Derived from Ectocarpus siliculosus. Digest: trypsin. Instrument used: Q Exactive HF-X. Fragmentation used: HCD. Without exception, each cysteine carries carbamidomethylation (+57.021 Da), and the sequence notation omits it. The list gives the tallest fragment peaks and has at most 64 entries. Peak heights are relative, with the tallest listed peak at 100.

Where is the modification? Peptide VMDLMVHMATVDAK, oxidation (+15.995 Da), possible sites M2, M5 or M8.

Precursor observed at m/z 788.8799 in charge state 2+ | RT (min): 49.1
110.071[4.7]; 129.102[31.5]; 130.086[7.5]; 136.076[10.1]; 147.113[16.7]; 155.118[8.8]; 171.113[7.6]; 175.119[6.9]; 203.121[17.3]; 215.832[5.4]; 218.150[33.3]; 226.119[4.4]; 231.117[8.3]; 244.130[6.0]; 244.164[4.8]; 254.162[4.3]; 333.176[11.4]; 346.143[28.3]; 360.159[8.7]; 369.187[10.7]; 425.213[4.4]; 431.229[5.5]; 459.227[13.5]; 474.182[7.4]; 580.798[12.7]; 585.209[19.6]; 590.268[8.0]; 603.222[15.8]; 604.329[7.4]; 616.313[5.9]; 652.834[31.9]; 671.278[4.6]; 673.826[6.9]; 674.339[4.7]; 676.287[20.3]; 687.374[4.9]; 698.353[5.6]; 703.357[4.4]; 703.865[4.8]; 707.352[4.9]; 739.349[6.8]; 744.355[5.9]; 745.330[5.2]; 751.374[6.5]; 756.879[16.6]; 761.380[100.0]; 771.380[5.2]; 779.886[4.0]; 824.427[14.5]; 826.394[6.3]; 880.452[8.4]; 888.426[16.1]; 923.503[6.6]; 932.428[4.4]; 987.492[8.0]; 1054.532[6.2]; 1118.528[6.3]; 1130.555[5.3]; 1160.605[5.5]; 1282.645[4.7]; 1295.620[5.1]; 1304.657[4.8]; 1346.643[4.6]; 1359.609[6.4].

Position of the modification: M8. Written out: VMDLMVHM(ox)ATVDAK. On the basis of b5 at 590.268, y8 at 888.426 and y9 at 987.492, the site that fits is M8, not M5. The fragment evidence, b3 at 346.143, b4 at 459.227 and y8 at 888.426, agrees with M8 but not with M2.

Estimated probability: 0.99
Fragment matches: 110.071: imm(H) | 129.102: y1-H2O | 130.086: y1-NH3 | 147.113: y1 | 203.121: a2 | 218.150: y2 | 231.117: b2 | 333.176: y3 | 346.143: b3 | 360.159: MDL internal | 459.227: b4 | 590.268: b5 | 604.329: y6 | 616.313: y11++ | 673.826: y12++ | 707.352: y13-CH4SO++ | 739.349: y13++ | 756.879: precursor-CH4SO++ | 824.427: y8-CH4SO | 826.394: b7 | 888.426: y8 | 987.492: y9 | 1054.532: y10-CH4SO | 1118.528: y10 | 1282.645: y12-CH4SO | 1295.620: b12-CH4SO | 1346.643: y12 | 1359.609: b12